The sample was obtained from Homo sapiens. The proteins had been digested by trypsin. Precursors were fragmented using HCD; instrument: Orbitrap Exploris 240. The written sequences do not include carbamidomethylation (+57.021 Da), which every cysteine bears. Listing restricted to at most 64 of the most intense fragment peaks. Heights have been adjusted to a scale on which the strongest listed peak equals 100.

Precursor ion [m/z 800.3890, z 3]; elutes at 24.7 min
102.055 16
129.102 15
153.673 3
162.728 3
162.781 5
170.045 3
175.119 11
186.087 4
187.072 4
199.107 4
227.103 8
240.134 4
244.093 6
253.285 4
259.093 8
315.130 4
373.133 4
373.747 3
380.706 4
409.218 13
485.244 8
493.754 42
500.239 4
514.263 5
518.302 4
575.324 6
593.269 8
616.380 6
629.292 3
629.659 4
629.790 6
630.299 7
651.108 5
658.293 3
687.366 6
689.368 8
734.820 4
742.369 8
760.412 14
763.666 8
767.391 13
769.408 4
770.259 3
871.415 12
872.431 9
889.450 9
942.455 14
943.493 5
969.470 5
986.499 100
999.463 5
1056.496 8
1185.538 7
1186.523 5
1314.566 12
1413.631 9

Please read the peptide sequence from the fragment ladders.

The precursor ion at m/z 800.3890 carries charge 3+, so its neutral mass is 2398.145 Da.

The y ladder begins at 19.018 (water plus a proton) and is read from the C-terminus:
y1 175.119: +156.101 = R
y 518.302: +343.183 = an unassigned stretch
y 575.324: +57.022 = G
y 689.368: +114.044 = N
y 760.412: +71.044 = A
y 889.450: +129.038 = E
y 986.499: +97.049 = P
MH+ - last y ion: 1412.65 = an unassigned stretch

b series, N-terminal residue first, counted from a proton (1.007):
b 514.263: +513.256 = an unassigned stretch
b 629.292: +115.029 = D
b 742.369: +113.077 = L/I
b 871.415: +129.046 = E
b 942.455: +71.040 = A
b 999.463: +57.008 = G
b 1056.496: +57.033 = G
b 1185.538: +129.042 = E
b 1314.566: +129.028 = E
b 1413.631: +99.065 = V

Putting the steps together: <gap 513.256>DLEAGGEEVPEANG<gap 343.183>R. This is not a full sequence. Each L may be isoleucine.

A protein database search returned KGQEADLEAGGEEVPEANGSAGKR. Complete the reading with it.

KGQEA accounts for the 513.256 gap (calc. 513.255).
SAGK accounts for the 343.183 gap (calc. 343.186).
Whole peptide: calculated 2398.136 Da, measured 2398.145.

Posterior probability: 99%
Interpreted peaks:
986.50: y10
493.75: y10^2
102.06: immonium E
942.46: b9
760.41: y8
871.42: b8
1314.57: b13
175.12: y1
872.43: y9-NH3
889.45: y9
1413.63: b14
593.27: b12^2
689.37: y7
1056.50: b11
259.09: internal-EE
742.37: b7
485.24: y10-NH3^2
227.10: internal-PE
1185.54: b12
244.09: internal-GGE
575.32: y6
969.47: y10-NH3
514.26: b5
999.46: b10
199.11: internal-PE-CO
518.30: y5
500.24: b10^2
380.71: y8^2
373.13: internal-GGEE
315.13: internal-GQE
187.07: internal-AD
186.09: internal-GQ
629.29: b6